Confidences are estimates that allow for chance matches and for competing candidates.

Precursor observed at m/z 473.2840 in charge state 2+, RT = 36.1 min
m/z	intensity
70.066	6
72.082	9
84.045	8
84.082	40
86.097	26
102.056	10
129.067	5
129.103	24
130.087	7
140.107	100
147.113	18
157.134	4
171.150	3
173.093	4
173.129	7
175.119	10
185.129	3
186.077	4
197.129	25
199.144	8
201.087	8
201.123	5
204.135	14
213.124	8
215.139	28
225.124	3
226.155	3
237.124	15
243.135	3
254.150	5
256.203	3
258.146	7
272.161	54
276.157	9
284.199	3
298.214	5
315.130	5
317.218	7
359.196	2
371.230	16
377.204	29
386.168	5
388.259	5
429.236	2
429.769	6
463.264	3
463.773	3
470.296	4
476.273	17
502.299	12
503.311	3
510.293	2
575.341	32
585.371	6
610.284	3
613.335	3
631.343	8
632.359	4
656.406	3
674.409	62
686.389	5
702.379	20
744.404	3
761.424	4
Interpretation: SK[Propionyl]VVVTEK (90%)
Modifications: propionylation on K2
Elemental formula: C42H76N10O14
Theoretical neutral mass: 944.5542 Da
Mass error: -0.8 ppm
Intensity explained: 48%
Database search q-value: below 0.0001
Protein: Nucleosome assembly protein 1-like 4 (NAP1L4, Q99733)
Location: 139-146
Taxon: Homo sapiens
Neutral mass: 944.553 Da
Peak labels: 72.08 V immonium; 84.05 E-H2O immonium; 84.08 K-NH3 immonium; 102.06 E immonium; 129.10 y1-H2O; 130.09 y1-NH3; 147.11 y1; 254.15 b2-H2O; 258.15 y2-H2O; 272.16 b2; 276.16 y2; 298.21 internal-VVV; 359.20 y3-H2O; 371.23 b3; 377.20 y3; 429.24 internal-VVTE; 429.77 y7++; 470.30 b4; 476.27 y4; 575.34 y5; 674.41 y6

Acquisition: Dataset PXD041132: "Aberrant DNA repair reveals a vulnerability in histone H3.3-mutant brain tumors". The analysed material came from Homo sapiens. Sample conditions: strain: U2OS; material: cells (histone gel bands from total extract). The proteins were cleaved with trypsin. Run on Q Exactive HF, fragmented with HCD.